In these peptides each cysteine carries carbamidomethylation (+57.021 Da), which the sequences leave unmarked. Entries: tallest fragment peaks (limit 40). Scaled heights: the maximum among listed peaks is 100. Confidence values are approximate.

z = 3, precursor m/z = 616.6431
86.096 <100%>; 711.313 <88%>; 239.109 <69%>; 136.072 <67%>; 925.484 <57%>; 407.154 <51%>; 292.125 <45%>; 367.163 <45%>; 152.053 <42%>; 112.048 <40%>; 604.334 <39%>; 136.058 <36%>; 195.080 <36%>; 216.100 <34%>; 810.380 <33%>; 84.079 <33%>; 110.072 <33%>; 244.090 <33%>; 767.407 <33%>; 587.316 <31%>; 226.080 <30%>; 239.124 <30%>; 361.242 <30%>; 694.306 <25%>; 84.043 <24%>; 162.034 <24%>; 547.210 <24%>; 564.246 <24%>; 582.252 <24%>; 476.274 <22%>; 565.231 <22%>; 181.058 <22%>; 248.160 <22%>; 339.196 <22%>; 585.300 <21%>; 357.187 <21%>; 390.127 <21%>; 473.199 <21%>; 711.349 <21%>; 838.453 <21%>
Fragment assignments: y2 = 248.160, y3 = 361.242, y4 = 476.274, y5 = 604.334, y6 = 767.407, y8 = 925.484, b5 = 582.252, b6 = 711.313, b7 = 810.380, y5-17 = 587.316, b5-18 = 564.246, b5-17 = 565.231, int(QSQE) = 473.199, immonium L/I = 86.096, immonium H = 110.072
Match: THQSQEVISAYQDLTK (confidence 0.99)
Modifications: none
Molecular formula: C79H126N22O29
Theoretical neutral mass: 1846.9061 Da
Matched intensity: 41%
Bond coverage: 9 of 15
Protein's organism: Bacillus subtilis
Precursor neutral mass: 1846.907 Da

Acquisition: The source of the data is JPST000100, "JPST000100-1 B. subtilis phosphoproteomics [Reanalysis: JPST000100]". Biological source: Bacillus subtilis. Sample details: extract: phosphopeptide enrichment. Protein digestion was performed with trypsin. What were the spectra measured on? TripleTOF 5600.